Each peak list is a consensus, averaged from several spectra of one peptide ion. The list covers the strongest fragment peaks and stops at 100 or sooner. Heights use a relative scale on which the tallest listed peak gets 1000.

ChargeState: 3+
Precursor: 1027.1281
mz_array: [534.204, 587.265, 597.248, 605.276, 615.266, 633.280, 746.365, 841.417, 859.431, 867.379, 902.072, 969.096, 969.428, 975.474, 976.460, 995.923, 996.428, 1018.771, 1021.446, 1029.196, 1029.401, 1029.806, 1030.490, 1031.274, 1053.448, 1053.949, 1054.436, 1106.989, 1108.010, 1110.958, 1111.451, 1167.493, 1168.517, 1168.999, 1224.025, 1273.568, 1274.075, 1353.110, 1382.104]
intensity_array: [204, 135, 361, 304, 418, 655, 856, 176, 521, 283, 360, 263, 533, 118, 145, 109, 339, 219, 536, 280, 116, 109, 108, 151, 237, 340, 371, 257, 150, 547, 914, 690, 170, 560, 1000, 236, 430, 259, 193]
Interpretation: SSSGGGTVILDDC(cam)NFHESVHLDSFDIDR
Estimated confidence: probable
Molecular formula: C129H195N37O49S
Backbone bonds with an ion: 8 of 27
Assignments:
y7 867.379
y16^2+ 995.923
y17^2+ 1053.448
y18^2+ 1110.958
y19^2+ 1167.493
y20^2+ 1224.025
y21^2+ 1273.568
y26^3+ 969.096
b7 534.204
b8 633.280
b9 746.365
b10 859.431
b21^2+ 1106.989
b8-H2O 615.266
b10-H2O 841.417
a8 605.276
prec-NH3^3+ 1021.446
y26^3+ iso1 969.428
y17^2+ iso1 1053.949
y17^2+ iso2 1054.436
y18^2+ iso1 1111.451
y21^2+ iso1 1274.075

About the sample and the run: The sample was sourced from Zea mays. Precursors were fragmented using CID.